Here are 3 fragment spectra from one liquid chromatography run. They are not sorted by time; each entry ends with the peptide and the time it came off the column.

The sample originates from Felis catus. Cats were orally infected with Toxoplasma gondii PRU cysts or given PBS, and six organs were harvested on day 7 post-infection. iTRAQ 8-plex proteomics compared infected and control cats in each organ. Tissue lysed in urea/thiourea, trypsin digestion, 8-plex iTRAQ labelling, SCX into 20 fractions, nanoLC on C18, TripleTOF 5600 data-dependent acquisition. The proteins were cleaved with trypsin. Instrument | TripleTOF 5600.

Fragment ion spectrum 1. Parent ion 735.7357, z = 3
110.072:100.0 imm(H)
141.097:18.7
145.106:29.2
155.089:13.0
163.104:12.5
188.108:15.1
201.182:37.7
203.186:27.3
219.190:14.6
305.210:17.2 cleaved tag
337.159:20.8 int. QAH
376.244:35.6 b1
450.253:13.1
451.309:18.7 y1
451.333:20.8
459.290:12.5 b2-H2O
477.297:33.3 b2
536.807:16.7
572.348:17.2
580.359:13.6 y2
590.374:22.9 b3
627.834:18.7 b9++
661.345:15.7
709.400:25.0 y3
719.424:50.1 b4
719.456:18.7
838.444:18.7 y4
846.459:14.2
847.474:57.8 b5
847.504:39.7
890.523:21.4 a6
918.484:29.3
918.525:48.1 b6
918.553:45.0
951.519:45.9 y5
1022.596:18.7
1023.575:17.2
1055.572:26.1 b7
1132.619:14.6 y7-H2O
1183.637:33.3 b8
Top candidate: [iTRAQ8plex]-ATLEQAHQALEEEK[iTRAQ8plex] (firm, 99%)
Recorded at 29.3 min

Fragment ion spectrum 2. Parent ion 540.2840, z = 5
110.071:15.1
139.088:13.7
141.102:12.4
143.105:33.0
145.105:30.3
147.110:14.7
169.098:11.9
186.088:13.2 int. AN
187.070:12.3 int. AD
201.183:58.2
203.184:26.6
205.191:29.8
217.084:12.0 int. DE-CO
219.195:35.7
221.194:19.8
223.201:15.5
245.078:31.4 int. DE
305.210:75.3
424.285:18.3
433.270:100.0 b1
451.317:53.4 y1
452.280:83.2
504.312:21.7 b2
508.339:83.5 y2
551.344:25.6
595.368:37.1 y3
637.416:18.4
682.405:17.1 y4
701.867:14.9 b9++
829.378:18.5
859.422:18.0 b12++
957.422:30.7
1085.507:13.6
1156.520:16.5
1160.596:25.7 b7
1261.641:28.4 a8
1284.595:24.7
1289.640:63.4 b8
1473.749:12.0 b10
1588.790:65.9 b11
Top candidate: [iTRAQ8plex]-QAQQERDELADEIANSSGK[iTRAQ8plex] (firm, 99%)
Recorded at 31.2 min

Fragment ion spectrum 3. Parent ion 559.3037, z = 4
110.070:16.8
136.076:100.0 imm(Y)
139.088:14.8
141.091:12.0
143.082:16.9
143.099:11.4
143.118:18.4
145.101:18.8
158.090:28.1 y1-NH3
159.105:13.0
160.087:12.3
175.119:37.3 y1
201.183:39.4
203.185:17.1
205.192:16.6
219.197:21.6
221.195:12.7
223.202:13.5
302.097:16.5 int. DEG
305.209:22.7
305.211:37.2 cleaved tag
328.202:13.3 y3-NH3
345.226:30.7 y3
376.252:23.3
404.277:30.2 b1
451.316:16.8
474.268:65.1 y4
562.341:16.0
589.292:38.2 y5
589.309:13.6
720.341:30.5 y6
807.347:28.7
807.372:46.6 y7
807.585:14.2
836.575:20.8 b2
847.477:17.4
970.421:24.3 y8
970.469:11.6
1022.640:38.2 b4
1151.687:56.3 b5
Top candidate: [iTRAQ8plex]-VK[iTRAQ8plex]GEEIYSMDEGIR (firm, 99%)
Recorded at 31.3 min